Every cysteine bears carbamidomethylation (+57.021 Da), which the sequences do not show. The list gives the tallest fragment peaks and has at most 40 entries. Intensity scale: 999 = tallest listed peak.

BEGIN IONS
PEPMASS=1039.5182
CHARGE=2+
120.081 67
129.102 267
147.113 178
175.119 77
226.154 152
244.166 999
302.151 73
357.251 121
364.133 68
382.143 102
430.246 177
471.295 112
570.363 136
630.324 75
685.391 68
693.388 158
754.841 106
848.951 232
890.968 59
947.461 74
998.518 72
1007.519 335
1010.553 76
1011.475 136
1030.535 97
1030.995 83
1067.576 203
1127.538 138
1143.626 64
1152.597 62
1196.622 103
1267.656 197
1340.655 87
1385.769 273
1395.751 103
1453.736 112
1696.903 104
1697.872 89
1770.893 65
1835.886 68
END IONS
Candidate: FSM[+15.9949]PGFKAEGPEVDVNLPK (confidence 0.99)
Mods: oxidation on M3; Chemical formula: C94H144N22O29S; Calculated mass: 2077.0190 Da; Precursor error: +1.4 ppm; Share of listed intensity explained: 72%; Source protein: Neuroblast differentiation-associated protein AHNAK (AHNAK, Q09666); Order not fixed by the main ion series: F1-M3, P4-F6, P11-V13
Assigned peaks: {"120.081": "immonium F", "129.102": "y1-H2O", "147.113": "y1", "226.154": "y2-H2O", "244.166": "y2", "302.151": "int(PGF)", "357.251": "y3", "364.133": "b3-H2O", "382.143": "b3", "430.246": "int(PGFK)", "471.295": "y4", "570.363": "y5", "630.324": "int(PGFKAE)", "685.391": "y6", "754.841": "b14^2", "848.951": "y16^2", "947.461": "b9-CH4SO", "1007.519": "parent-CH4SO^2", "1010.553": "y9", "1067.576": "y10", "1196.622": "y11", "1267.656": "y12", "1395.751": "y13", "1696.903": "y16"}

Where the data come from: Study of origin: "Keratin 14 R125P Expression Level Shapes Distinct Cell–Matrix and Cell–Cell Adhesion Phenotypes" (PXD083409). The specimen is from Homo sapiens. Cells grown 72 h, crosslinked with DTBP, lysed in RIPA, cell bodies washed off, adhesion complexes scraped, acetone-precipitated, in-gel trypsin digested; nanoLC-MS/MS (UltiMate 3000, Q Exactive HF, 60 min gradient), Mascot/Scaffold spectral counting. Experimental condition: material: integrin adhesion complexes from keratinocytes; time: 72 h culture; extract: DTBP-crosslinked integrin adhesion complex isolation, in-gel trypsin digestion. Cleaved with trypsin. Spectrometer: Q Exactive HF.